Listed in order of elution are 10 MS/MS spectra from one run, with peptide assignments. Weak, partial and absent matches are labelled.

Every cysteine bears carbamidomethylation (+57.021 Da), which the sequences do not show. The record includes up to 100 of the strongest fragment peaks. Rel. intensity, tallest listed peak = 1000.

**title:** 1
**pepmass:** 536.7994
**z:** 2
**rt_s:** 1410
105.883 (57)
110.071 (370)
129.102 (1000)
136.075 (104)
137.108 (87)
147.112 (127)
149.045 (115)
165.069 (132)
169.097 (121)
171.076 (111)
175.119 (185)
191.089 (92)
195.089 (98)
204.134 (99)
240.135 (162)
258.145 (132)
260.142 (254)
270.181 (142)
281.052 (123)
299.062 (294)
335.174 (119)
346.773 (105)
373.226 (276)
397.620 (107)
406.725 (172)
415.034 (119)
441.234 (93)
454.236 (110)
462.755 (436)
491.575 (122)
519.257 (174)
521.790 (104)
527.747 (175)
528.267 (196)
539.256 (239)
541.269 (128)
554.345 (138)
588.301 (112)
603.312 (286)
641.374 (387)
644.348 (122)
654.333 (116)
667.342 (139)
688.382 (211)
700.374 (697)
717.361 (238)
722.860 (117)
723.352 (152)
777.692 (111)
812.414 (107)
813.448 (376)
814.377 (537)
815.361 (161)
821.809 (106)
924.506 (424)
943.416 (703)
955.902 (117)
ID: MKLPGRENK (likely)
Marked peaks: 129.102: y1-H2O; 147.112: y1; 260.142: b2; 373.226: b3; 406.725: b7(2+); 603.312: y5; 700.374: y6; 813.448: y7

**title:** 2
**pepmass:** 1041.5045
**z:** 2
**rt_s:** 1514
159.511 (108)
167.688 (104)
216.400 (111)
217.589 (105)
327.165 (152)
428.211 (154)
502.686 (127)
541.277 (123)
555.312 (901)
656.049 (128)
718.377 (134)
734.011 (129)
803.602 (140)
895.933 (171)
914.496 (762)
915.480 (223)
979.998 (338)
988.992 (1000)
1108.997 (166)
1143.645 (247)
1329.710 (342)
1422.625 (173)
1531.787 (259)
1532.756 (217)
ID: unassigned

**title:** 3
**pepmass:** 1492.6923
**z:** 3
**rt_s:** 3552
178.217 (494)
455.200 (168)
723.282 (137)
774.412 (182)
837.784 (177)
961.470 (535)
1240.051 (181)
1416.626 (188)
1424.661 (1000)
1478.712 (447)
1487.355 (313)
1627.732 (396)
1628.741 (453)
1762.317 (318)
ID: unassigned

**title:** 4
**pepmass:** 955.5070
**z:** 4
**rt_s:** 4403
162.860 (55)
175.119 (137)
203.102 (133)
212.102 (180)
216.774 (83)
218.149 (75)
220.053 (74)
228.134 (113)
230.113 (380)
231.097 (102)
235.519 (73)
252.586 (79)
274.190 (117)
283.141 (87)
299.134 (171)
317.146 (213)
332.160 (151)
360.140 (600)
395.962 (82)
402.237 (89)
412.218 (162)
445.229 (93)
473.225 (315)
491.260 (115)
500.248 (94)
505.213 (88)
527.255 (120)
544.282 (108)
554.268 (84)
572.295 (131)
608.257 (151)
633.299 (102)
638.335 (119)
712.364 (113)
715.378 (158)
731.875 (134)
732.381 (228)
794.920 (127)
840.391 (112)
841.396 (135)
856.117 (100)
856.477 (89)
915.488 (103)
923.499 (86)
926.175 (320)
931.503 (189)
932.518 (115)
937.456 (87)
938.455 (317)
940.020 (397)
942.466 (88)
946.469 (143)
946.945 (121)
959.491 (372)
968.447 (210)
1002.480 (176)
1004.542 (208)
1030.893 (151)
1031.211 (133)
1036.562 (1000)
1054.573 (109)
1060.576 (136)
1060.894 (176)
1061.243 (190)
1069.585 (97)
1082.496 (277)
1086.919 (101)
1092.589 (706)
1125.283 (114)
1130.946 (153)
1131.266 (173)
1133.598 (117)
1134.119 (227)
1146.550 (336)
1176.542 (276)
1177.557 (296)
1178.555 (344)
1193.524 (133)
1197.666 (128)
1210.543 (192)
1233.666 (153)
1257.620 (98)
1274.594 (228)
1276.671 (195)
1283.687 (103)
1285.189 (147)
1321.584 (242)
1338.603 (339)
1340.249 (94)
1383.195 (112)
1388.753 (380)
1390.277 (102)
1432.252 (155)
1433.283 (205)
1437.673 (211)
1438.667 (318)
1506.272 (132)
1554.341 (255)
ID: TQSLNPAPFSPLTAQQMKPEKPSTLQRPQETVIR (very likely)
Molecular formula: C167H276N48O52S; Calculated monoisotopic mass: 3818.0149 Da; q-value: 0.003; Source protein: Afadin (AFDN, P55196); Order not fixed by the main ion series: T1-Q2, L4-N5, P6-A7, P8-F9, T13-A14, M17-K18, P19-I33
Marked peaks: 175.119: y1; 212.102: b2-H2O; 230.113: b2; 283.141: int NPA; 299.134: b3-H2O; 317.146: b3; 332.160: int PFS; 412.218: b4-H2O; 500.248: int PAPFS; 527.255: b5-NH3; 544.282: b5; 712.364: b7; 856.117: y22(3+); 926.175: y24(3+); 931.503: y16-NH3(2+); 938.455: b9-H2O; 940.020: y16(2+); 1036.562: y27(3+); 1060.576: y18-H2O(2+); 1069.585: y18(2+); 1092.589: y29(3+); 1133.598: y19(2+); 1197.666: y20(2+); 1283.687: y22(2+); 1340.249: y23(2+); 1388.753: y24(2+); 1432.252: y25(2+); 1554.341: y27(2+)

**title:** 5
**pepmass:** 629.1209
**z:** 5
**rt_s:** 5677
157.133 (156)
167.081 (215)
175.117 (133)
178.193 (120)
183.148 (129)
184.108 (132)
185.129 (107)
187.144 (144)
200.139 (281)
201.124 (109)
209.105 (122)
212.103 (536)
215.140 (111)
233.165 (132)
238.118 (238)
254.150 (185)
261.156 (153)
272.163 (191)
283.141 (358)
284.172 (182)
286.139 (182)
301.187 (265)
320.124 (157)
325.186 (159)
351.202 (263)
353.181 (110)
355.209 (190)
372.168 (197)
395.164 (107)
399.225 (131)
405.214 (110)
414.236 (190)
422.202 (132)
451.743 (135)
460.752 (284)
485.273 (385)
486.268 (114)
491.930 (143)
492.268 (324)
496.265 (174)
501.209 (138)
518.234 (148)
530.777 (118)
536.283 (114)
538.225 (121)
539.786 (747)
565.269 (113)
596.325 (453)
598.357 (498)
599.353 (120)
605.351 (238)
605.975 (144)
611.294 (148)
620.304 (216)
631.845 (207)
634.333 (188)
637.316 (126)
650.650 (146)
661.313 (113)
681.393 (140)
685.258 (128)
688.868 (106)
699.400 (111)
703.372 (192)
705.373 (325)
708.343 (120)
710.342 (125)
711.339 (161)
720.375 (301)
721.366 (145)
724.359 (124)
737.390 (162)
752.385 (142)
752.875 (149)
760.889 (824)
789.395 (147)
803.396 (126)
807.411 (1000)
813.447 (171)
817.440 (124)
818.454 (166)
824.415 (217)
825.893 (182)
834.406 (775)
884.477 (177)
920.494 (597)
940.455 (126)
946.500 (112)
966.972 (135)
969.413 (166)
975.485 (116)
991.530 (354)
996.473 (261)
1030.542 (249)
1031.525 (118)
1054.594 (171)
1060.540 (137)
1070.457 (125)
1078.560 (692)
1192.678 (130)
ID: not identified
Some peaks fit a peptide that may have been co-isolated: KVADALTNAVAHVDDM[Oxidation]PNALSALSDLHAHK, 5+, precursor 628.92. Ions: 284.172: y2; 355.209: y3; 414.236: b4; 485.273: b5; 492.268: y4; 598.357: b6; 605.351: y5; 699.400: b7; 720.375: y6; 807.411: y7; 813.447: b8; 920.494: y8; 991.530: y9; 1054.594: b11; 1078.560: y10

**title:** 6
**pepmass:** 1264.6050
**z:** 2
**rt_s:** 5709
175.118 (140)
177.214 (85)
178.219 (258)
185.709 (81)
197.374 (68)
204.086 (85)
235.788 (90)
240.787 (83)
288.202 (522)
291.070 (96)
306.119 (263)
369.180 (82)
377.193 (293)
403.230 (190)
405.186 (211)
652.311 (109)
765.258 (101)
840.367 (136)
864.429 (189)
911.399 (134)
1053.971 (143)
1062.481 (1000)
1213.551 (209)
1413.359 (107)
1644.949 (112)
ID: no reliable match

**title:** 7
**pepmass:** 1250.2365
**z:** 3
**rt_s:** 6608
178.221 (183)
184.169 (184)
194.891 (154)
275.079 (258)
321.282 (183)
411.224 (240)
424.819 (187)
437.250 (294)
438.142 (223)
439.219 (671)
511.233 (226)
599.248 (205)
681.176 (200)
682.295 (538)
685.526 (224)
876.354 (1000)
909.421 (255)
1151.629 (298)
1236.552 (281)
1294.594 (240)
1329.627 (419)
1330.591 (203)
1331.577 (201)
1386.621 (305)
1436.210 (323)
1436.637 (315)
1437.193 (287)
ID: unidentified

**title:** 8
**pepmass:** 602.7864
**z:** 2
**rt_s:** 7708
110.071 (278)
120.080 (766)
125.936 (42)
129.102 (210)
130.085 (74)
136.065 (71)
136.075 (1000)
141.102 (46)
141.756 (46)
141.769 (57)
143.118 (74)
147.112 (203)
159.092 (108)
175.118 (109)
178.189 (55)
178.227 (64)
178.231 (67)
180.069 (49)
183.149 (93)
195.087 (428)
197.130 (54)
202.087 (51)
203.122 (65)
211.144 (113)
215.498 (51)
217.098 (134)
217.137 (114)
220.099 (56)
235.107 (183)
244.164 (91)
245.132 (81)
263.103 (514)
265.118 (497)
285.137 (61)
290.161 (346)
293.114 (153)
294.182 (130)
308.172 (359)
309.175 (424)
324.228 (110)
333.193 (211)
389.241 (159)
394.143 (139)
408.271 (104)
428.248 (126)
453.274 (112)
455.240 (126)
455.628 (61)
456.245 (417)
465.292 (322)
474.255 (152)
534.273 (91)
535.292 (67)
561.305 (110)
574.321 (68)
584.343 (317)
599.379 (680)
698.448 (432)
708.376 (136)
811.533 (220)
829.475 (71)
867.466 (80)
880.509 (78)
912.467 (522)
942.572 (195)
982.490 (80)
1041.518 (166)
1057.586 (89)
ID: unassigned

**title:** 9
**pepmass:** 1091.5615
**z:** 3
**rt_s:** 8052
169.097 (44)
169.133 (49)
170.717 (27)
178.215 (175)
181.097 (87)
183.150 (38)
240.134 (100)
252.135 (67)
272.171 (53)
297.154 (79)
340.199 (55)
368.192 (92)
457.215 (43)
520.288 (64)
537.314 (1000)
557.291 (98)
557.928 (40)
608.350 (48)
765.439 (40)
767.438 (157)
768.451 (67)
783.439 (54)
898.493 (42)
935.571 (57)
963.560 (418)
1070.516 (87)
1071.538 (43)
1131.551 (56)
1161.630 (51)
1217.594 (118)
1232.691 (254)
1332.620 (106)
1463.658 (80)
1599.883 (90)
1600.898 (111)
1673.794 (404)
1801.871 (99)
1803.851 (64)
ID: no confident match

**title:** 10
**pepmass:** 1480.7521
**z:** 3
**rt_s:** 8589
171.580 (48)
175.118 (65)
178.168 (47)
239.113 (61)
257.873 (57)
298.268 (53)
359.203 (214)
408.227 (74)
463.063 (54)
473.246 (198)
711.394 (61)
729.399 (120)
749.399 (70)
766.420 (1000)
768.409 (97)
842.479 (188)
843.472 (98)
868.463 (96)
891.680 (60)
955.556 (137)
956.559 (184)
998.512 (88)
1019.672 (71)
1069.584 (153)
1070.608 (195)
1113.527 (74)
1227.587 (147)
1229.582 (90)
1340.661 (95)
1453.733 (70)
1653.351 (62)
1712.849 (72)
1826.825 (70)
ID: unidentified
Some peaks fit a peptide that may have been co-isolated: THLYTLILNPDNSFEILVDQSVVNSGNLLNDMTPPVNPSR, 3+, precursor 1479.75. Ions: 175.118: y1; 239.113: b2; 359.203: y3; 473.246: y4; 766.420: y7; 842.479: b7; 955.556: b8; 998.512: y9; 1340.661: y12

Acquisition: The sample comes from Homo sapiens. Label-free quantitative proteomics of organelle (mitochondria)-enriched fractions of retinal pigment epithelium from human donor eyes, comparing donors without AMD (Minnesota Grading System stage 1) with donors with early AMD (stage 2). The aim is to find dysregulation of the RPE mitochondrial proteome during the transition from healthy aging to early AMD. The sample: material: retinal pigment epithelium, organelle-enriched fraction; clinical group: no AMD (Minnesota Grading System stage 1). Protease for the digest: trypsin. MS/MS acquired on Orbitrap Fusion Lumos.